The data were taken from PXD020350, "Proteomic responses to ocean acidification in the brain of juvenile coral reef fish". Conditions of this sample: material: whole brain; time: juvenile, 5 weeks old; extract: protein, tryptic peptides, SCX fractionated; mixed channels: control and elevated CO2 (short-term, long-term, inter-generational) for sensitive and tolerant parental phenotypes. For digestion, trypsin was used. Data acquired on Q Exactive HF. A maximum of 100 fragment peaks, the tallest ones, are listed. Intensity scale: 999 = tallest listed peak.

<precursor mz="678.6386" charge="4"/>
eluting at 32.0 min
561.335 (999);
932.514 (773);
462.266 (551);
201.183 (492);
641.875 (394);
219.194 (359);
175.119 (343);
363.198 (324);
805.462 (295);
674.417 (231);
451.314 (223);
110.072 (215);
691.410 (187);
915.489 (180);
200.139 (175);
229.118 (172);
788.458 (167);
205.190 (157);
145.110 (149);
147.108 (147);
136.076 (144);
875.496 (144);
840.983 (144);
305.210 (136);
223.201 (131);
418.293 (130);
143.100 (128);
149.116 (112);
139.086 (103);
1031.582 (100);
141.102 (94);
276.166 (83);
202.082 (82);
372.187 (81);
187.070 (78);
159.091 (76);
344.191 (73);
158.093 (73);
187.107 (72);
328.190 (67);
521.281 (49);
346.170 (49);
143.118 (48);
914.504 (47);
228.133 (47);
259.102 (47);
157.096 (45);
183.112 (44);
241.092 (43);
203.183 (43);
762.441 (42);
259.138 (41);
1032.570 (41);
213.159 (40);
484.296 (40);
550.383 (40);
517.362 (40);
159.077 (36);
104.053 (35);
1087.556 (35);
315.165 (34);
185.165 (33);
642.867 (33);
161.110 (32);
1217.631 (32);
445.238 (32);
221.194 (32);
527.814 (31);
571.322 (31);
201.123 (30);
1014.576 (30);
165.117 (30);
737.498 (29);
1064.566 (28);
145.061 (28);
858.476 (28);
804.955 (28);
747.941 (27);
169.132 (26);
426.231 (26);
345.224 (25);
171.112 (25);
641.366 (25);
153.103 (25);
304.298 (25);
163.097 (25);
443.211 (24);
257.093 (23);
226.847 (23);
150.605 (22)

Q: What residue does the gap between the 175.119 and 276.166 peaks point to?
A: The separation is 101.047, consistent with threonine (T) at residue mass 101.048.

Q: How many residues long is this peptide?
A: Length: 20 residues.

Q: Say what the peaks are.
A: 175.12 y1 +R; 276.17 y2 +T; 363.20 y3 +S; 462.27 y4 +V; 561.34 y5 +V; 674.42 y6 +I; 788.46 y7 +N; 875.50 y8 +S; 932.51 y9 +G; 1031.58 y10 +V; 641.88 b6^2; 691.41 b7^2 +V; 805.46 b9^2 +LD; 840.98 b10^2 +A; 158.09 y1-17; 259.14 y2-17; 346.17 y3-17; 445.24 y4-17; 914.50 y9-18; 915.49 y9-17; 143.12 int. AV-28; 145.06 int. GS; 157.10 int. VG; 159.08 int. DA-28; 171.11 int. AV; 183.11 int. SI-18; 185.17 int. VL-28; 187.07 int. DA; 187.11 int. VS; 200.14 int. NI-28; 201.12 int. SI; 202.08 int. SN; 213.16 int. VL; 228.13 int. NI; 229.12 int. ID; 241.09 int. GSN-18; 259.10 int. GSN; 315.17 int. SNI; 372.19 int. GSNI; 443.21 int. DVLD; 305.21 tag ion

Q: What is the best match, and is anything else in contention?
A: (itraq8)-K(itraq8)TESIDVLDAVGSNIVVSTR
Assignment confidence: very strong

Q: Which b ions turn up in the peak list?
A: b6, b7, b9 and b10.